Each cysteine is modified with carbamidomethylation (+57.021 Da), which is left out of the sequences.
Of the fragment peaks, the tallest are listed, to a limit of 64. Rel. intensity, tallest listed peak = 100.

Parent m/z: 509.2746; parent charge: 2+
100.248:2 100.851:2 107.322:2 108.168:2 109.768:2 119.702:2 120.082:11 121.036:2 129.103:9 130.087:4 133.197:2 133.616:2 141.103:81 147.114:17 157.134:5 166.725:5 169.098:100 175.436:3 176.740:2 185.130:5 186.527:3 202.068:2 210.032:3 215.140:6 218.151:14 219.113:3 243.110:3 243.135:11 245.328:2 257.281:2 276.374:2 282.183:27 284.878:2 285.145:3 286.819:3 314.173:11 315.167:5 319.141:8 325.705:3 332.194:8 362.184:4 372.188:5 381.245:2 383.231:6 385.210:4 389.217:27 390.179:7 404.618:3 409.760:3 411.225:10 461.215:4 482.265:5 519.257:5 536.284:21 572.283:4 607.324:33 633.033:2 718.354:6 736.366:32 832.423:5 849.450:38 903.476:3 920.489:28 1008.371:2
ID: PALEAFGNAK
Confidence: firm
Matched intensity: 87%
Residues whose order the peaks leave open: none
What each peak is:
169.098  b(2)
141.103  a(2)
849.450  y(8)
607.324  y(6)
736.366  y(7)
920.489  y(9)
389.217  y(4)
282.183  b(3)
536.284  y(5)
147.114  y(1)
218.151  y(2)
314.173  int ALE
120.082  immonium F
243.135  int LE
411.225  b(4)
129.103  y(1)-18
332.194  y(3)
319.141  int FGN
390.179  int AFGN
383.231  a(4)
718.354  y(7)-18
215.140  int LE-28
482.265  b(5)
315.167  y(3)-17
185.130  int AL
157.134  int AL-28
832.423  y(8)-17
372.188  y(4)-17
519.257  y(5)-17
130.087  y(1)-17
385.210  int ALEA
243.110  int GNA
219.113  int AF

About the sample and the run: Sample source (organism): Homo sapiens. Fragmentation was carried out by HCD.